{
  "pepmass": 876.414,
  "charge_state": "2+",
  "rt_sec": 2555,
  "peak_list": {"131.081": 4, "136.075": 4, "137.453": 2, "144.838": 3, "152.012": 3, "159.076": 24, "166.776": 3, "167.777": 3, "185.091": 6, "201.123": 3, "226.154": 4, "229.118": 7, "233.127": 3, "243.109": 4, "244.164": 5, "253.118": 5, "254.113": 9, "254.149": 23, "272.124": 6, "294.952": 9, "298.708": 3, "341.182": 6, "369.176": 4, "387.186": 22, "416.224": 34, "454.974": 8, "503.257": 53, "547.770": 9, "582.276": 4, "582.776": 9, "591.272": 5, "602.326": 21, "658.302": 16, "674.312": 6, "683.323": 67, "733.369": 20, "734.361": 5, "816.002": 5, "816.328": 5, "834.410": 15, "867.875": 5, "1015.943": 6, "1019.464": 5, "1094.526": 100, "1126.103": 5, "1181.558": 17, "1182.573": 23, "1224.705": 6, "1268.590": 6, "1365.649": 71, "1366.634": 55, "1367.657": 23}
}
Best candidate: GTLDPSSPYTMVSPSGR
Posterior probability: 99%
Modified residues: none; Molecular formula: C74H118N20O27S; Share of listed intensity explained: 72%; Protein's organism: Homo sapiens; Observed mass: 1750.813 Da; Order taken from the database: G1-T2, L3-D4, P8-Y9, P14-R17
Ions assigned:
ion	m/z
y4	416.224
y5	503.257
y6	602.326
y7	733.369
y8	834.410
y10	1094.526
y10++	547.770
y11	1181.558
y12	1268.590
y13	1365.649
y13++	683.323
b2	159.076
b4	387.186
b7	658.302
b10	1019.464
y11-H2O++	582.276
b3-H2O	254.149
b4-H2O	369.176
a2	131.081
a3	244.164
PS internal	185.091
LD-CO internal	201.123
LD internal	229.118
PSS-H2O internal	254.113
PSS internal	272.124
Imm-Y	136.075

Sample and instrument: Taxonomy: Homo sapiens. For these spectra the fragmentation method was HCD.